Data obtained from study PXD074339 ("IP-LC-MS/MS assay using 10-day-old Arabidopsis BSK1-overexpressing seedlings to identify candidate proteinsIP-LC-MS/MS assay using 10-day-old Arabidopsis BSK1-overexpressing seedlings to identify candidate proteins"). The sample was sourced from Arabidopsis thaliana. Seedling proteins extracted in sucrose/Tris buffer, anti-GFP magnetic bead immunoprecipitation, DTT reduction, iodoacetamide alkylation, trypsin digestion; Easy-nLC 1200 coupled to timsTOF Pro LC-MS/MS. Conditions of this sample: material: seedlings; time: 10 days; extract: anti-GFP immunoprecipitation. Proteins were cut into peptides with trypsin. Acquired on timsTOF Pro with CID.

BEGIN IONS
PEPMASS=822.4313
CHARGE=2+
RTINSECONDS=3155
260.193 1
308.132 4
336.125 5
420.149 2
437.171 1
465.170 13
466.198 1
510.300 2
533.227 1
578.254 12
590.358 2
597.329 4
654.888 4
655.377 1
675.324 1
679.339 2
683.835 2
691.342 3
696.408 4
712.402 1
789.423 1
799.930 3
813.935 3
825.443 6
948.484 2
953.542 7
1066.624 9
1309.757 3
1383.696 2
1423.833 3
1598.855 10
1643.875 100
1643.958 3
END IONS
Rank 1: (cam)-YDEIIKEVSSYLK (high)
Explained intensity: 85% | Backbone bonds with an ion: 10 of 12 | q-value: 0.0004 | Neutral mass: 1642.848 Da
Peak assignments:
mz,ion
1643.88,parent
465.17,b3
578.25,b4
1066.62,y9
953.54,y8
825.44,y7
336.13,b2
696.41,y6
308.13,a2
597.33,y5
654.89,y11 2+
813.94,parent-NH3 2+
691.34,b5
683.84,b11-H2O 2+
510.30,y4
948.48,b7
590.36,y10 2+
712.40,y12 2+
260.19,y2
437.17,a3